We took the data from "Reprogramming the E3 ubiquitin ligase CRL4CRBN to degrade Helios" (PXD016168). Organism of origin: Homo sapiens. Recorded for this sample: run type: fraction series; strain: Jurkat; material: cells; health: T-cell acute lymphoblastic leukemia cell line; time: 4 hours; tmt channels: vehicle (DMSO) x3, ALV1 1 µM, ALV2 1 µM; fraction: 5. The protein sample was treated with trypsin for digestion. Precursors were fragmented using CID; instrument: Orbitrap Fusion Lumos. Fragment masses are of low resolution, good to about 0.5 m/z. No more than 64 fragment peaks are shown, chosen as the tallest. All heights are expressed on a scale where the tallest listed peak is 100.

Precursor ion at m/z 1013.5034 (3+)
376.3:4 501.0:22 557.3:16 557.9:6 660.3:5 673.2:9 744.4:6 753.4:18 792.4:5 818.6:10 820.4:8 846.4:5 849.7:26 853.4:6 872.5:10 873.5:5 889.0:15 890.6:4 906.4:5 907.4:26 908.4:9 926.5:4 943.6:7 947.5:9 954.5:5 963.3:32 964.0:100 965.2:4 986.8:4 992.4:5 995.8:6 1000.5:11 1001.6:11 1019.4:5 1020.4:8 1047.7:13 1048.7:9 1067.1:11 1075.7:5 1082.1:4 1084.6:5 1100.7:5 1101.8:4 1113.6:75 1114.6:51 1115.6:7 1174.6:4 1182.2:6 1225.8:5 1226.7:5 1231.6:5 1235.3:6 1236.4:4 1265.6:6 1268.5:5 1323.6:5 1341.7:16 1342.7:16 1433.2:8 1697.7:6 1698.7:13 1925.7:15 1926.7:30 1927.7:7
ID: [+229.1629]-AVSTGVQAGIPMPC[+57.0215]FTTALSFYDGYR (prob. 90%)
Error: +0.1 ppm
Intensity explained: 46%
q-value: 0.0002
Protein: 6-phosphogluconate dehydrogenase, decarboxylating (PGD, P52209)
Residues whose order the peaks leave open: A1-V6, P11-M12, P13-L19, Y22-Y25
Marked peaks: 1113.6 -> b10, 1114.6 -> b10 M+1, 963.3 -> y16++, 849.7 -> y14++, 907.4 -> y7, 501.0 -> b9++, 1341.7 -> b12, 557.3 -> b10++, 1925.7 -> y16, 1000.5 -> b9, 872.5 -> b7, 908.4 -> y7 M+1, 673.2 -> y5, 820.4 -> y6, 1433.2 -> b25++, 943.6 -> b8, 1697.7 -> y14, 744.4 -> b6, 954.5 -> y16-H2O++, 926.5 -> b8-NH3